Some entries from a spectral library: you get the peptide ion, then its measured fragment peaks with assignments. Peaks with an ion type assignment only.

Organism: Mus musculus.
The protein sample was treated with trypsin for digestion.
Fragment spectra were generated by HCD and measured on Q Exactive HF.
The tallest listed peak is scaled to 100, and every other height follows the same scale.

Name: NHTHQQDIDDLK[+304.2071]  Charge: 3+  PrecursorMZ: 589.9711
235.083 29 b2-17
239.114 16 int(HT)
244.093 7 int(QD)
252.109 37 b2
266.125 7 int(HQ)
305.215 13 intact tag
309.641 10 b5^2
335.146 8 b3-18
336.130 10 b3-17
344.145 6 int(DID)
353.157 9 b3
365.157 7 b6-17^2
367.173 7 int(THQ)
422.179 5 b7-18^2
422.670 15 b7-17^2
431.184 23 b7^2
451.320 100 y1
472.205 7 b4-18
490.216 13 b4
509.211 9 int(HQQD)
564.404 34 y2
618.275 8 b5
679.432 13 y3
794.458 16 y4
861.360 7 b7
Probability correct: 99%